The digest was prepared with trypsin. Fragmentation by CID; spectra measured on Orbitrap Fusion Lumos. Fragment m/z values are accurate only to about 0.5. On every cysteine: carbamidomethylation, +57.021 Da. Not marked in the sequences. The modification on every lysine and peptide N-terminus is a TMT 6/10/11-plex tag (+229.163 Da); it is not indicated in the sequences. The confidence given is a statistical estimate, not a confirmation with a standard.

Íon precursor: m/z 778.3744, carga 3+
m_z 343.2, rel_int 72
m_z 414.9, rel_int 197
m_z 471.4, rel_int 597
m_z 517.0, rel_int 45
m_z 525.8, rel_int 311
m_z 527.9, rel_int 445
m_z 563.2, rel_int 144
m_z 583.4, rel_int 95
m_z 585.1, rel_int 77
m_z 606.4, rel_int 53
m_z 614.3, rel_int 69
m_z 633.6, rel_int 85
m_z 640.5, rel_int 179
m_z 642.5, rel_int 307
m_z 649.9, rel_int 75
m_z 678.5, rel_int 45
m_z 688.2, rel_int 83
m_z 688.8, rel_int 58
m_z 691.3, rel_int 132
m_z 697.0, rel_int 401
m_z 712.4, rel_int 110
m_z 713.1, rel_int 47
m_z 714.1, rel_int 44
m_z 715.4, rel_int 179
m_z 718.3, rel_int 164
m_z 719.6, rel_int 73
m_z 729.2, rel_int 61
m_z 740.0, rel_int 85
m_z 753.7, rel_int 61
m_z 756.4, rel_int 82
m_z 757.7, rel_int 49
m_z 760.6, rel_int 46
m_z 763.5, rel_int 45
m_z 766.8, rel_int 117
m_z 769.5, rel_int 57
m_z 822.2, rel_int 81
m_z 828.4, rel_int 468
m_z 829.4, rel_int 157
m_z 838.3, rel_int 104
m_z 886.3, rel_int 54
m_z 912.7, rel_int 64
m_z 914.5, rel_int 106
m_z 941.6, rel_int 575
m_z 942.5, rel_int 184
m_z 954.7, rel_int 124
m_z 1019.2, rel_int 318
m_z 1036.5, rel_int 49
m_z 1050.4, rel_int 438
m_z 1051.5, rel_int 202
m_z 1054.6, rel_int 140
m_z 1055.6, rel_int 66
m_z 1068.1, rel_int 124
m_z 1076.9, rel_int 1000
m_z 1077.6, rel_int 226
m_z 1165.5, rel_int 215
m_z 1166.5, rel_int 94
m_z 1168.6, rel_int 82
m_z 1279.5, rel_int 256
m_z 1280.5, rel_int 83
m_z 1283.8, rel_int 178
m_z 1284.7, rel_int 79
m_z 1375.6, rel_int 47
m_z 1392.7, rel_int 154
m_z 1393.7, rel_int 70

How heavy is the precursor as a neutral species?
It is 2332.101 Da, since (m/z − 1.00728) × 3 gives that value.

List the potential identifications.
- EIENLILNDPDFQHEDY - 99%

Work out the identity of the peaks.
b(5)²⁺ at 414.9, b(6)²⁺ at 471.4, y(8)²⁺ at 525.8, b(7)²⁺ at 527.9, y(4) at 563.2, y(9)²⁺ or b(3)-H2O at 583.4, b(8)²⁺ at 585.1, b(9)-H2O²⁺ at 633.6, y(10)²⁺ at 640.5, b(9)²⁺ at 642.5, y(5) at 691.3, y(11)²⁺ at 697.0, b(4) at 715.4, b(12)²⁺ at 822.2, b(5) at 828.4, b(5) iso1 at 829.4, y(6) at 838.3, b(6) at 941.6, b(6) iso1 at 942.5, b(14)²⁺ at 954.7, b(15)²⁺ at 1019.2, y(8) at 1050.4, y(8) iso1 at 1051.5, b(7) at 1054.6, b(7) iso1 at 1055.6, b(16)²⁺ at 1076.9, y(9) at 1165.5, y(9) iso1 at 1166.5, b(8) at 1168.6, y(10) at 1279.5, y(10) iso1 at 1280.5, b(9) at 1283.8, b(9) iso1 at 1284.7, y(11)-NH3 at 1375.6, y(11) at 1392.7, y(11) iso1 at 1393.7

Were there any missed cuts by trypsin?
Missed sites: 0.

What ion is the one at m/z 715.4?
m/z 715.4 corresponds to b(4), i.e. the first 4 residues (EIEN), charge 1+.